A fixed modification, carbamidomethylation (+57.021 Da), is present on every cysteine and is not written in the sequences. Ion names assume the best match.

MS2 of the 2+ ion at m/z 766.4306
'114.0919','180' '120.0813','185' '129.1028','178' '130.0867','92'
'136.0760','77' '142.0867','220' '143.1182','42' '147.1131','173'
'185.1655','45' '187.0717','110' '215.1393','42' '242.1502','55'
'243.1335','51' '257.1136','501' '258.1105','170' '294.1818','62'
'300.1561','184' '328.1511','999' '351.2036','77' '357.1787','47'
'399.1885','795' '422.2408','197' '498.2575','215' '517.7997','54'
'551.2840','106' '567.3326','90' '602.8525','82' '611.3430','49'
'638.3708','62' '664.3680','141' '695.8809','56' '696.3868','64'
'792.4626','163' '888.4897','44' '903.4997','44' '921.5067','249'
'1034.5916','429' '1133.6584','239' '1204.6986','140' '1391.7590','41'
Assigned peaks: 147.11 -> y1, 294.18 -> y2, 351.20 -> y3, 422.24 -> y4, 551.28 -> y5, 664.37 -> y6, 792.46 -> y7, 921.51 -> y8, 1034.59 -> y9, 517.80 -> y9++, 1133.66 -> y10, 567.33 -> y10++, 1204.70 -> y11, 602.85 -> y11++, 638.37 -> y12++, 695.88 -> y13++, 142.09 -> b1, 257.11 -> b2, 328.15 -> b3, 399.19 -> b4, 498.26 -> b5, 611.34 -> b6, 129.10 -> y1-H2O, 130.09 -> y1-NH3, 903.50 -> y8-H2O, 114.09 -> a1, 300.16 -> a3, 187.07 -> DA internal, 215.14 -> LE-CO internal, 242.15 -> AAV internal, 243.13 -> LE internal, 258.11 -> DAA internal, 357.18 -> DAAV internal, 120.08 -> immonium F, 696.39 -> y13++ isotope
Top candidate: [Acetyl]-VDAAVLEKLEAGFK, 99%
Modifications: acetylation on the N-terminus; Mass error: +11.3 ppm; Backbone bonds with an ion: 13 of 13; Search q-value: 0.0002; Stretches of unproven order: none

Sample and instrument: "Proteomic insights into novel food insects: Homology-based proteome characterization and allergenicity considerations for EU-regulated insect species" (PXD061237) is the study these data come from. Sample conditions: material: dried whole insect powder. Digestion enzyme: trypsin. The instrument used was Q Exactive HF.